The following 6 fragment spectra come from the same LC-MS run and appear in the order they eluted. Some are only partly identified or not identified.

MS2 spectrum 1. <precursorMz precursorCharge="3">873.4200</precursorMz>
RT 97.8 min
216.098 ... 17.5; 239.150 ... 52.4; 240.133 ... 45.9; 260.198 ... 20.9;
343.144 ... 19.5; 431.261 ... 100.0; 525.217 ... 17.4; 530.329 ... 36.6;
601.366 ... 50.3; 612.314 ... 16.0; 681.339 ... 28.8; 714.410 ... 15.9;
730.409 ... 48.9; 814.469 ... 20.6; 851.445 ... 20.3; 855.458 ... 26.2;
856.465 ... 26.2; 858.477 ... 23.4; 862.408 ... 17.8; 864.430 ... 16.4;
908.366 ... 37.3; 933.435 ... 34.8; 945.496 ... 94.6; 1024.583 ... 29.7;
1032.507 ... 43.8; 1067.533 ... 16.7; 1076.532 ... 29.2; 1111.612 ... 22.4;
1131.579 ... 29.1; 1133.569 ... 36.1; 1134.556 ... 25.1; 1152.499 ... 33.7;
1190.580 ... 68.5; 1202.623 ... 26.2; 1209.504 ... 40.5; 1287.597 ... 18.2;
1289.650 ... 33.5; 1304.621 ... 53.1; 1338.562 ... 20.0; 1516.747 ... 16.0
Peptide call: QKPMN(deam)VGLSETQNGGMSQEAVGNIK, 40%; else QKPMNVGLSETQNGGMSQEAVGNIK as its M+1 isotope, 20%; else Q(deam)KPMNVGLSETQNGGMSQEAVGNIK, 15%; else QKPMNVGLSETQ(deam)NGGMSQEAVGNIK, 10%
Neutral mass: 2617.238 Da
Peak assignments for the leading candidate:
216.098 ... 17.5 "internal SQ"; 239.150 ... 52.4 "b2-H2O"; 240.133 ... 45.9 "b2-NH3"; 260.198 ... 20.9 "y2";
343.144 ... 19.5 "?"; 431.261 ... 100.0 "y4"; 525.217 ... 17.4 "?"; 530.329 ... 36.6 "y5";
601.366 ... 50.3 "y6"; 612.314 ... 16.0 "?"; 681.339 ... 28.8 "b6-H2O"; 714.410 ... 15.9 "?";
730.409 ... 48.9 "y7"; 814.469 ... 20.6 "?"; 851.445 ... 20.3 "b8-H2O"; 855.458 ... 26.2 "?";
856.465 ... 26.2 "?"; 858.477 ... 23.4 "y8"; 862.408 ... 17.8 "?"; 864.430 ... 16.4 "?";
908.366 ... 37.3 "?"; 933.435 ... 34.8 "?"; 945.496 ... 94.6 "y9"; 1024.583 ... 29.7 "?";
1032.507 ... 43.8 "?"; 1067.533 ... 16.7 "b10-H2O"; 1076.532 ... 29.2 "y10"; 1111.612 ... 22.4 "?";
1131.579 ... 29.1 "?"; 1133.569 ... 36.1 "y11"; 1134.556 ... 25.1 "?"; 1152.499 ... 33.7 "?";
1190.580 ... 68.5 "y12"; 1202.623 ... 26.2 "?"; 1209.504 ... 40.5 "?"; 1287.597 ... 18.2 "y13-NH3";
1289.650 ... 33.5 "?"; 1304.621 ... 53.1 "y13"; 1338.562 ... 20.0 "?"; 1516.747 ... 16.0 "?"
Likely co-fragmented peptide: KTNLSAVVAAQSNWEK, charge 2, m/z 873.46; its peaks: b7 714.410, y7 862.408, y9 1032.507, y10 1131.579, y11 1202.623, y12 1289.650

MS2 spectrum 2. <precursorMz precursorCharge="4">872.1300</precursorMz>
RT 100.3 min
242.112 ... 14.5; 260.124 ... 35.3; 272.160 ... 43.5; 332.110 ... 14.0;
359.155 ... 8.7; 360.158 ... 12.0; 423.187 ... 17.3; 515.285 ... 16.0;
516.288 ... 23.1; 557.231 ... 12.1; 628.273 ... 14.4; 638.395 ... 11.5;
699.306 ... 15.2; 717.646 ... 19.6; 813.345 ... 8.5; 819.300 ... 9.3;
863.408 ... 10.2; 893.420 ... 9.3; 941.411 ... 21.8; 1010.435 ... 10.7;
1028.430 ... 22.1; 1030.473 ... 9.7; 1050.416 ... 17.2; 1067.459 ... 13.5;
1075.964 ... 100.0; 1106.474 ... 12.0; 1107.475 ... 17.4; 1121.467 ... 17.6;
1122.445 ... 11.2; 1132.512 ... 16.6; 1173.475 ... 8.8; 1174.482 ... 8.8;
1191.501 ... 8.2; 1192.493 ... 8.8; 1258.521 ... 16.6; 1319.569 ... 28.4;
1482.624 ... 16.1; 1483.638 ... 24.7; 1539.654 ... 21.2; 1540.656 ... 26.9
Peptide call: SALMDESEDSGVIPGSHSENALHASEEEEGEGGK as its M+1 isotope, 60%
Neutral mass: 3484.491 Da (M+1 peak)
Peak assignments:
242.112 ... 14.5 "internal PGS"; 260.124 ... 35.3 "?"; 272.160 ... 43.5 "b3"; 332.110 ... 14.0 "internal DES";
359.155 ... 8.7 "internal DSGV"; 360.158 ... 12.0 "internal LMD"; 423.187 ... 17.3 "?"; 515.285 ... 16.0 "?";
516.288 ... 23.1 "?"; 557.231 ... 12.1 "?"; 628.273 ... 14.4 "?"; 638.395 ... 11.5 "?";
699.306 ... 15.2 "?"; 717.646 ... 19.6 "y21^3+"; 813.345 ... 8.5 "?"; 819.300 ... 9.3 "?";
863.408 ... 10.2 "?"; 893.420 ... 9.3 "?"; 941.411 ... 21.8 "?"; 1010.435 ... 10.7 "?";
1028.430 ... 22.1 "?"; 1030.473 ... 9.7 "?"; 1050.416 ... 17.2 "y10"; 1067.459 ... 13.5 "y21-NH3^2+";
1075.964 ... 100.0 "y21^2+"; 1106.474 ... 12.0 "?"; 1107.475 ... 17.4 "?"; 1121.467 ... 17.6 "y11";
1122.445 ... 11.2 "b11"; 1132.512 ... 16.6 "y22^2+"; 1173.475 ... 8.8 "?"; 1174.482 ... 8.8 "?";
1191.501 ... 8.2 "?"; 1192.493 ... 8.8 "?"; 1258.521 ... 16.6 "y12"; 1319.569 ... 28.4 "?";
1482.624 ... 16.1 "?"; 1483.638 ... 24.7 "?"; 1539.654 ... 21.2 "y15-NH3"; 1540.656 ... 26.9 "y15-NH3 M+1"

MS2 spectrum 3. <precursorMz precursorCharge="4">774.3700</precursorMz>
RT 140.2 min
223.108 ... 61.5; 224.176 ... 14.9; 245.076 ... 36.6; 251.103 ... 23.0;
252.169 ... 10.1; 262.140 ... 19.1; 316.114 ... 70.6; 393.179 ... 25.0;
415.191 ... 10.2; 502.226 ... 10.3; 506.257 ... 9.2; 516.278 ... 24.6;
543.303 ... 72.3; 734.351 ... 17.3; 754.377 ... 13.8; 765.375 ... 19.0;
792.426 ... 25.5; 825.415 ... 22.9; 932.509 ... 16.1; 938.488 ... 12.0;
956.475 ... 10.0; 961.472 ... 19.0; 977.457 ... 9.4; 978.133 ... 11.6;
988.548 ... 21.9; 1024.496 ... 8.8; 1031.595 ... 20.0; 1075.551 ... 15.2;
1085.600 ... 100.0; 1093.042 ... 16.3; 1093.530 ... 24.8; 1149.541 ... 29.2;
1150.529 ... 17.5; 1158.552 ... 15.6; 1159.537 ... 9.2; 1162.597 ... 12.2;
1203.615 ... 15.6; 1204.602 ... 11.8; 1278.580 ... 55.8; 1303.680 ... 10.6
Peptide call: YSNSNVIMHETSQYHVQHLATFIMDK as its M+1 isotope, 75%; else YSN(deam)SNVIMHETSQYHVQHLATFIMDK, 5%; else YSNSN(deam)VIMHETSQYHVQHLATFIMDK, 5%
Neutral mass: 3093.451 Da (M+1 peak)
Peak assignments for the leading candidate:
223.108 ... 61.5 "a2"; 224.176 ... 14.9 "?"; 245.076 ... 36.6 "?"; 251.103 ... 23.0 "b2";
252.169 ... 10.1 "?"; 262.140 ... 19.1 "y2"; 316.114 ... 70.6 "?"; 393.179 ... 25.0 "y3";
415.191 ... 10.2 "internal NSNV"; 502.226 ... 10.3 "?"; 506.257 ... 9.2 "y4"; 516.278 ... 24.6 "?";
543.303 ... 72.3 "?"; 734.351 ... 17.3 "?"; 754.377 ... 13.8 "y6"; 765.375 ... 19.0 "?";
792.426 ... 25.5 "?"; 825.415 ... 22.9 "y7"; 932.509 ... 16.1 "?"; 938.488 ... 12.0 "y8";
956.475 ... 10.0 "?"; 961.472 ... 19.0 "?"; 977.457 ... 9.4 "y25^3+"; 978.133 ... 11.6 "?";
988.548 ... 21.9 "?"; 1024.496 ... 8.8 "y17^2+"; 1031.595 ... 20.0 "?"; 1075.551 ... 15.2 "y9";
1085.600 ... 100.0 "?"; 1093.042 ... 16.3 "y18^2+"; 1093.530 ... 24.8 "?"; 1149.541 ... 29.2 "y19-H2O^2+";
1150.529 ... 17.5 "?"; 1158.552 ... 15.6 "y19^2+"; 1159.537 ... 9.2 "?"; 1162.597 ... 12.2 "?";
1203.615 ... 15.6 "y10"; 1204.602 ... 11.8 "?"; 1278.580 ... 55.8 "?"; 1303.680 ... 10.6 "?"

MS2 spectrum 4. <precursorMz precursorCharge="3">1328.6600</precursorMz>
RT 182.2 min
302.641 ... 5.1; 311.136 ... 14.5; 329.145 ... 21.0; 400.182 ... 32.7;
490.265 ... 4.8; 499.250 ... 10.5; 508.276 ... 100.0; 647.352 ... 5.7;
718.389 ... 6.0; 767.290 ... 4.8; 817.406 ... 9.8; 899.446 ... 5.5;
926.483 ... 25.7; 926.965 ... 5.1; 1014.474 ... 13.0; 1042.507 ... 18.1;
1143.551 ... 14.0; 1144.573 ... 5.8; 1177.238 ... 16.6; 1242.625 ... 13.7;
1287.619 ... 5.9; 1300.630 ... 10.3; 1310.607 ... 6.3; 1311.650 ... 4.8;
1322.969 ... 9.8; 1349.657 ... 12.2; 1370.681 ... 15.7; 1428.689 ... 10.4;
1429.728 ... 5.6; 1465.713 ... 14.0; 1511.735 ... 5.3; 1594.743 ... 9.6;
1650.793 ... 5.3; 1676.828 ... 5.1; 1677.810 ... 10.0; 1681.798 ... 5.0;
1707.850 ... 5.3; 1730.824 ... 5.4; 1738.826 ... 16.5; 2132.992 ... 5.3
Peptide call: VLQN(deam)GGDKLETMPLYLEDDIRPDIKDDIYDPTYK, 75%; else VLQ(deam)NGGDKLETMPLYLEDDIRPDIKDDIYDPTYK, 10%
Neutral mass: 3982.958 Da
Peak assignments for the leading candidate:
302.641 ... 5.1 "?"; 311.136 ... 14.5 "?"; 329.145 ... 21.0 "?"; 400.182 ... 32.7 "?";
490.265 ... 4.8 "y4-H2O"; 499.250 ... 10.5 "?"; 508.276 ... 100.0 "y4"; 647.352 ... 5.7 "?";
718.389 ... 6.0 "?"; 767.290 ... 4.8 "?"; 817.406 ... 9.8 "?"; 899.446 ... 5.5 "y7";
926.483 ... 25.7 "b9"; 926.965 ... 5.1 "?"; 1014.474 ... 13.0 "y8"; 1042.507 ... 18.1 "?";
1143.551 ... 14.0 "?"; 1144.573 ... 5.8 "?"; 1177.238 ... 16.6 "?"; 1242.625 ... 13.7 "?";
1287.619 ... 5.9 "b12"; 1300.630 ... 10.3 "y21^2+"; 1310.607 ... 6.3 "?"; 1311.650 ... 4.8 "?";
1322.969 ... 9.8 "p-NH3^3+"; 1349.657 ... 12.2 "?"; 1370.681 ... 15.7 "y11"; 1428.689 ... 10.4 "?";
1429.728 ... 5.6 "?"; 1465.713 ... 14.0 "?"; 1511.735 ... 5.3 "?"; 1594.743 ... 9.6 "?";
1650.793 ... 5.3 "?"; 1676.828 ... 5.1 "?"; 1677.810 ... 10.0 "?"; 1681.798 ... 5.0 "?";
1707.850 ... 5.3 "y28^2+"; 1730.824 ... 5.4 "?"; 1738.826 ... 16.5 "b30^2+"; 2132.992 ... 5.3 "b19"

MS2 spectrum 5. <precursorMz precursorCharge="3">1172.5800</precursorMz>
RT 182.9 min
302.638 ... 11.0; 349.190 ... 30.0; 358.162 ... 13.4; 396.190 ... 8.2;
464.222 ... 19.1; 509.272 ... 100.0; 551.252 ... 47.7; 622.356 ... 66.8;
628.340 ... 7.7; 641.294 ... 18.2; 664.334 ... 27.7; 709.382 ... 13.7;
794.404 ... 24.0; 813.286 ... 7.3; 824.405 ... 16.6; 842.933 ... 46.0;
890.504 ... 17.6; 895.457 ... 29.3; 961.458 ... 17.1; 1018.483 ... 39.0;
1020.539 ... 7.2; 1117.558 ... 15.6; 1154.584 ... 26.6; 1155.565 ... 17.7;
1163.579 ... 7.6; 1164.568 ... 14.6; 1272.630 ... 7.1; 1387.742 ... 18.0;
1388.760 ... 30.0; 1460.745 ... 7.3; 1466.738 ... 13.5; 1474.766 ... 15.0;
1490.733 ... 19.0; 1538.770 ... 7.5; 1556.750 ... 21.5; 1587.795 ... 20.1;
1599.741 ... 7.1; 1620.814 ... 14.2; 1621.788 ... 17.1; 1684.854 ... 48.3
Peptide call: ELDLPSQDNVSLTSTETPPPLYVGPC(cam)QLGMQK as its M+1 isotope, 55%
Neutral mass: 3514.718 Da (M+1 peak)
Peak assignments:
302.638 ... 11.0 "?"; 349.190 ... 30.0 "?"; 358.162 ... 13.4 "b3"; 396.190 ... 8.2 "?";
464.222 ... 19.1 "?"; 509.272 ... 100.0 "?"; 551.252 ... 47.7 "?"; 622.356 ... 66.8 "?";
628.340 ... 7.7 "?"; 641.294 ... 18.2 "?"; 664.334 ... 27.7 "?"; 709.382 ... 13.7 "?";
794.404 ... 24.0 "y14^2+"; 813.286 ... 7.3 "?"; 824.405 ... 16.6 "?"; 842.933 ... 46.0 "y15^2+";
890.504 ... 17.6 "?"; 895.457 ... 29.3 "?"; 961.458 ... 17.1 "y8"; 1018.483 ... 39.0 "y9";
1020.539 ... 7.2 "?"; 1117.558 ... 15.6 "y10"; 1154.584 ... 26.6 "?"; 1155.565 ... 17.7 "?";
1163.579 ... 7.6 "?"; 1164.568 ... 14.6 "?"; 1272.630 ... 7.1 "?"; 1387.742 ... 18.0 "?";
1388.760 ... 30.0 "?"; 1460.745 ... 7.3 "?"; 1466.738 ... 13.5 "?"; 1474.766 ... 15.0 "?";
1490.733 ... 19.0 "y13"; 1538.770 ... 7.5 "?"; 1556.750 ... 21.5 "?"; 1587.795 ... 20.1 "y14";
1599.741 ... 7.1 "?"; 1620.814 ... 14.2 "?"; 1621.788 ... 17.1 "?"; 1684.854 ... 48.3 "y15"

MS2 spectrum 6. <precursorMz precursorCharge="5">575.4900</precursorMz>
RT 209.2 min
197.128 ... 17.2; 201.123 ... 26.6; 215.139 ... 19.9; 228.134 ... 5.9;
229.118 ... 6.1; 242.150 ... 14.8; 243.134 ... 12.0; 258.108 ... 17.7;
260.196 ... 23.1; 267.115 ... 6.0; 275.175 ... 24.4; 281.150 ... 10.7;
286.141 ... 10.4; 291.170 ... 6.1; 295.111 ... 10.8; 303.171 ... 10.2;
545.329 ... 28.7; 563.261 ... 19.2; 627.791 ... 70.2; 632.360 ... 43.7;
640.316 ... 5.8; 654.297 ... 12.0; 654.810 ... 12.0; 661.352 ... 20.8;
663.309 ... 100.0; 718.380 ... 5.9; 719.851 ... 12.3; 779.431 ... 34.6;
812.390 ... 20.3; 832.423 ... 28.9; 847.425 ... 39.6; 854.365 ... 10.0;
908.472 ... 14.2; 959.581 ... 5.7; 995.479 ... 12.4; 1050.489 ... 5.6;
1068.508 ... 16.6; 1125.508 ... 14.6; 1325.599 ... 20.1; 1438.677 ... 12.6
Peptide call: SISHYHETLGEALQGVELEFSGLDIK as its M+1 isotope, 85%
PTMs: none
Theoretical neutral mass: 2871.4291 Da
Neutral mass: 2872.414 Da (M+1 peak)
Peak assignments:
197.128 ... 17.2 "internal TL-H2O"; 201.123 ... 26.6 "b2"; 215.139 ... 19.9 "internal TL"; 228.134 ... 5.9 "?";
229.118 ... 6.1 "internal VE"; 242.150 ... 14.8 "internal LQ"; 243.134 ... 12.0 "internal EL"; 258.108 ... 17.7 "internal GEA";
260.196 ... 23.1 "y2"; 267.115 ... 6.0 "?"; 275.175 ... 24.4 "?"; 281.150 ... 10.7 "?";
286.141 ... 10.4 "internal GVE"; 291.170 ... 6.1 "?"; 295.111 ... 10.8 "?"; 303.171 ... 10.2 "?";
545.329 ... 28.7 "y5"; 563.261 ... 19.2 "?"; 627.791 ... 70.2 "b11^2+"; 632.360 ... 43.7 "y6";
640.316 ... 5.8 "?"; 654.297 ... 12.0 "b12-H2O^2+"; 654.810 ... 12.0 "?"; 661.352 ... 20.8 "?";
663.309 ... 100.0 "b12^2+"; 718.380 ... 5.9 "?"; 719.851 ... 12.3 "b13^2+"; 779.431 ... 34.6 "y7";
812.390 ... 20.3 "b15^2+"; 832.423 ... 28.9 "?"; 847.425 ... 39.6 "?"; 854.365 ... 10.0 "?";
908.472 ... 14.2 "y8"; 959.581 ... 5.7 "?"; 995.479 ... 12.4 "?"; 1050.489 ... 5.6 "b9-H2O";
1068.508 ... 16.6 "b9"; 1125.508 ... 14.6 "?"; 1325.599 ... 20.1 "b12"; 1438.677 ... 12.6 "?"

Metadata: The sample analysed here came from Homo sapiens. Sample conditions: strain: OVISE; material: cultured cells; genotype: ARID1A mutant with tet-inducible wild-type ARID1A; treatment: doxycycline (ARID1A induction); dose: 1 µg/ml; time: 96 h; medium: RPMI 1640 with 10% fetal calf serum. The enzyme used for digestion was trypsin. Fragmentation was carried out by HCD.